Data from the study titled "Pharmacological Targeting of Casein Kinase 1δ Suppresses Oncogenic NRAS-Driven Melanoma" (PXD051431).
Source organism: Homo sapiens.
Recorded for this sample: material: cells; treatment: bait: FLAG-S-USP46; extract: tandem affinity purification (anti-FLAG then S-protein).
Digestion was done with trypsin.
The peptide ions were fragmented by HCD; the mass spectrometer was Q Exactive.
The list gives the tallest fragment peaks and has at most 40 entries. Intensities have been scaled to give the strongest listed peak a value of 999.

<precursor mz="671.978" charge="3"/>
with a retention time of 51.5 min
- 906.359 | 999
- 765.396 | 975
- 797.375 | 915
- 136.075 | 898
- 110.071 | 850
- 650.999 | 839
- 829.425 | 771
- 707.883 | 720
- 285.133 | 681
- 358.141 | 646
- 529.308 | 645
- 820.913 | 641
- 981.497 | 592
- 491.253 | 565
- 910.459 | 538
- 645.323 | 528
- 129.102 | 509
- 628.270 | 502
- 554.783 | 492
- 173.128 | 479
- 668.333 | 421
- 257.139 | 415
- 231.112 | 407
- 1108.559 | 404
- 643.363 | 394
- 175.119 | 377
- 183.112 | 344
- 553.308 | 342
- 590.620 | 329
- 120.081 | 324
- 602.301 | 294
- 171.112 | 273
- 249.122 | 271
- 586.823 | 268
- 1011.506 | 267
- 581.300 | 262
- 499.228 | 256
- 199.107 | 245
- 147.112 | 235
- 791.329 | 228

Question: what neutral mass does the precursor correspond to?
2012.912 Da, calculated as (m/z − 1.00728) × 3.

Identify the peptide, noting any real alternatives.
HFVDEYDPTIEDSYRK, probability 99%

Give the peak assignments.
H immonium at 110.071, F immonium at 120.081, y1-H2O at 129.102, Y immonium at 136.075, y1 at 147.112, internal-PT-CO at 171.112, internal-PT at 199.107, a2 at 257.139, b2 at 285.133, b4 at 499.228, y4 at 553.308, y9++ at 554.783, b5 at 628.270, y5 at 668.333, b6 at 791.329, y6 at 797.375, b7 at 906.359, y7 at 910.459, y8 at 1011.506, y9 at 1108.559

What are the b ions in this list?
b2, b4, b5, b6 and b7.